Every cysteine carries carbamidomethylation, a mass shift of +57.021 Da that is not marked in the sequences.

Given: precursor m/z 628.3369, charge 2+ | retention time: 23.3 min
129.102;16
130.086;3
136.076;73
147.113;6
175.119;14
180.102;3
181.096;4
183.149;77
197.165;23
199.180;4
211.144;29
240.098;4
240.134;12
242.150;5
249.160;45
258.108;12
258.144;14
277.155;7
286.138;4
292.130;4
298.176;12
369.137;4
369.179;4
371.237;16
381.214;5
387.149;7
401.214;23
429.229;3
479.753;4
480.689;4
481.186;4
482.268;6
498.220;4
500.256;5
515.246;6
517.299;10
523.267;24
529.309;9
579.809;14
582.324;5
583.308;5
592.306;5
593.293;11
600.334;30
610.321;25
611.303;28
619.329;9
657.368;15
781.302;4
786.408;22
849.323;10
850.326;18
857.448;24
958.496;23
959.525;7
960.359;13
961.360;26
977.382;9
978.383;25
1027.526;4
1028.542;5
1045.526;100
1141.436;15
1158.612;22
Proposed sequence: PLSTAEQKPER (very strong, 99%)
Monoisotopic mass: 1254.6568 Da; Precursor mass error: +1.9 ppm; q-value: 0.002; Peptide ends: one end was not made by the enzyme; Stretches of unproven order: P9-E10
Annotated peaks:
129.102;16 ?
130.086;3 ?
136.076;73 ?
147.113;6 ?
175.119;14 y1
180.102;3 ?
181.096;4 ?
183.149;77 a2
197.165;23 ?
199.180;4 ?
211.144;29 b2
240.098;4 EQ-H2O internal
240.134;12 ?
242.150;5 ?
249.160;45 ?
258.108;12 EQ internal
258.144;14 ?
277.155;7 ?
286.138;4 ?
292.130;4 ?
298.176;12 b3
369.137;4 ?
369.179;4 ?
371.237;16 ?
381.214;5 b4-H2O
387.149;7 ?
401.214;23 y3
429.229;3 y7(2+)
479.753;4 y8(2+)
480.689;4 ?
481.186;4 ?
482.268;6 ?
498.220;4 ?
500.256;5 ?
515.246;6 ?
517.299;10 ?
523.267;24 y9(2+)
529.309;9 y4
579.809;14 y10(2+)
582.324;5 ?
583.308;5 ?
592.306;5 ?
593.293;11 ?
600.334;30 ?
610.321;25 ?
611.303;28 ?
619.329;9 p-H2O(2+)
657.368;15 y5
781.302;4 ?
786.408;22 y6
849.323;10 ?
850.326;18 ?
857.448;24 y7
958.496;23 y8
959.525;7 ?
960.359;13 ?
961.360;26 ?
977.382;9 ?
978.383;25 ?
1027.526;4 y9-H2O
1028.542;5 ?
1045.526;100 y9
1141.436;15 ?
1158.612;22 y10

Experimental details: Sample details: organism: Metallosphaera javensis and Candidatus Micrarchaeota ARM-1; material: whole cells; treatment: co-culture with symbiont ARM-1. Protease: trypsin. Instrument and fragmentation method: Orbitrap Exploris 480, HCD.